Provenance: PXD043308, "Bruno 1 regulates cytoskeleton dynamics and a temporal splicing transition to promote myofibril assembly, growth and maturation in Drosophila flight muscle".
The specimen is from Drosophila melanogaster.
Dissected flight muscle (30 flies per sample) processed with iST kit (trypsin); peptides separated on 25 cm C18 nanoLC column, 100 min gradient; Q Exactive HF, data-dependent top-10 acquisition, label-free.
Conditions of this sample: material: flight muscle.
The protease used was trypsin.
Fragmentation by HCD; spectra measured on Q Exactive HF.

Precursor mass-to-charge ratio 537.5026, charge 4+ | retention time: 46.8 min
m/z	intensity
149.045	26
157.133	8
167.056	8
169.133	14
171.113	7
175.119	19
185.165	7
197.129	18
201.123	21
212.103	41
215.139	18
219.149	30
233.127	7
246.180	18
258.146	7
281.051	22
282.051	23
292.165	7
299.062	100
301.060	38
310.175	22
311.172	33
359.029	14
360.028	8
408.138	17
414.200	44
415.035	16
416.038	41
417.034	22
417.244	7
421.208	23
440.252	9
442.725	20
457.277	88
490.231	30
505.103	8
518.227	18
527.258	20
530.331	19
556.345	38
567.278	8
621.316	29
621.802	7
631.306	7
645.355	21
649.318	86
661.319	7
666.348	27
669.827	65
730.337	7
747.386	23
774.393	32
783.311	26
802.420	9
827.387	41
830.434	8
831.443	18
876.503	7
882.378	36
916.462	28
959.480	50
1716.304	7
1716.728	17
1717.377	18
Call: KYEDIC[Carbamidomethyl]PSTHNMDVPNVK (99%)
Mods: carbamidomethylation on C6
Chemical formula: C91H143N25O31S2
Precursor error: -0.5 ppm
Matched intensity: 31%
Protein match: Eukaryotic translation initiation factor 5A (eEF5, Q9GU68)
Residues: 69-86
Organism: Drosophila melanogaster
Order not shown by the fragments: K1-Y2, D4-I5, P7-T9, M12-D13, P15-N16, V17-K18
Fragment annotation:
mz,ion
246.180,y2
457.277,y4
556.345,y5
802.420,y7
916.462,y8
527.258,y9++
669.827,y12++
292.165,b2
421.208,b3
649.318,b5
440.252,y4-NH3
661.319,y12-NH3++
518.227,b4-H2O
631.306,b5-H2O
311.172,int VPN
408.138,int YED